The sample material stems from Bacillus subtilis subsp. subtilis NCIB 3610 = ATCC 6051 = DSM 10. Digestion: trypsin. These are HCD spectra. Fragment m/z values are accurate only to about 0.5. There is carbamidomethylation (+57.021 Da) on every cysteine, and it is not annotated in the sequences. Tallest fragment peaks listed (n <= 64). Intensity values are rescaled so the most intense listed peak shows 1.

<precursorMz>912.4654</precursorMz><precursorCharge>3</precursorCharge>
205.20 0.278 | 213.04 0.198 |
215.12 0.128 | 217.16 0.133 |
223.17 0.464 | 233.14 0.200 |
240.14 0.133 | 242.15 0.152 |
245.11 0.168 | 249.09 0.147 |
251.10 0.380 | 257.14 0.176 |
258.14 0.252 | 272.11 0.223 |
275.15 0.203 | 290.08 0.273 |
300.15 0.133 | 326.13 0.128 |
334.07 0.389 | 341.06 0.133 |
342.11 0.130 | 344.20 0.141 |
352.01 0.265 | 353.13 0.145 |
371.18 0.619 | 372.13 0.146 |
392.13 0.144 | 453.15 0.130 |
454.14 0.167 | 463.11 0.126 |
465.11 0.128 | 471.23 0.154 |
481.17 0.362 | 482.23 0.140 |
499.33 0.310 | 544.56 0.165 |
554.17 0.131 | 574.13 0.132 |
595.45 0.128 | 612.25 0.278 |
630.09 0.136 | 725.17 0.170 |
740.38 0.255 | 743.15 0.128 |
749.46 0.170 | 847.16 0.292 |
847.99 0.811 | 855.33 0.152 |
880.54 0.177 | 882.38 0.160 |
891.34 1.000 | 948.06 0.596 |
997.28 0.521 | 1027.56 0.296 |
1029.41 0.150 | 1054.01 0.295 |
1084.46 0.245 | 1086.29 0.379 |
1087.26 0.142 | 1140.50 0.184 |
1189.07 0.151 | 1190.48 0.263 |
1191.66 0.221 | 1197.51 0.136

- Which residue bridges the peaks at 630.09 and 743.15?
  Subtraction gives 113.06, which matches the residue mass of leucine or isoleucine (L/I) (113.08).

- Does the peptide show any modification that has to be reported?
  No.

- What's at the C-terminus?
  That is arginine (R).

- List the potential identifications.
  SYTFMIVLSPVGSYYGDDQLKPVR
Match probability: 98%

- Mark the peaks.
  223.17,a2
251.10,b2
257.14,y2-NH3
334.07,b3-H2O
352.01,b3
371.18,y3
372.13,y3 M+1
499.33,y4
612.25,y5 or b5-H2O
630.09,b5
740.38,y6
743.15,b6
749.46,y13++
855.33,y7 or b15++
891.34,y16++
997.28,y18++
1027.56,y9
1190.48,y10
1191.66,y10 M+1